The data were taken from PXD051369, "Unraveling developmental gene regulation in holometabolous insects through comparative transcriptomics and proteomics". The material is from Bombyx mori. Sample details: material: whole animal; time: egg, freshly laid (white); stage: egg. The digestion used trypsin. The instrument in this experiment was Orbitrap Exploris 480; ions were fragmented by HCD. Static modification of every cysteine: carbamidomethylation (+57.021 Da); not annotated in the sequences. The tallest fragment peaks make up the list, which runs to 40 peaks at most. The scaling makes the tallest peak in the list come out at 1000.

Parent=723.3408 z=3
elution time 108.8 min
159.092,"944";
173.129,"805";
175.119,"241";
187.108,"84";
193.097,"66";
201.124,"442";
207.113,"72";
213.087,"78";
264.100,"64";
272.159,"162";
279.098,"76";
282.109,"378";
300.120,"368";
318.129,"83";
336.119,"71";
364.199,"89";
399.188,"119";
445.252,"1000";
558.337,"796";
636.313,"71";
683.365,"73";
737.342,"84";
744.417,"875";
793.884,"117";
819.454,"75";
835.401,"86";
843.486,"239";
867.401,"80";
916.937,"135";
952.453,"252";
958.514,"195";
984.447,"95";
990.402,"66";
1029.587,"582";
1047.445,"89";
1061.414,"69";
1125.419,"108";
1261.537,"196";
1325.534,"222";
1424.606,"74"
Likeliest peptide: SLAYM[Oxidation]LSDAGYDVWLGNVR and a sodium ion in place of a proton (+21.982 Da), position not fixed by the fragments, 90%
Source protein: Egg-specific protein (693022, Q17219)
Location: 257-275
Neutral mass: 2167.001 Da
Matched peaks: y1+ 175.119 | y4+ 445.252 | y5+ 558.337 | y6+ 744.417 | y7+ 843.486 | y8+ 958.514 | y13++ 737.342 | y14++ 793.884 | y15++ 867.401 | y17++ 984.447 | b2+ 201.124 | b3+ 272.159 | b10+ 1047.445 | b12+ 1325.534 | b13+ 1424.606 | y6-NH3++ 364.199 | y15-CH4SO++ 835.401 | y17-CH4SO++ 952.453 | b12-CH4SO+ 1261.537 | a2+ 173.129 | internal-YD 279.098 | internal-GYD 336.119 | imm(W) 159.092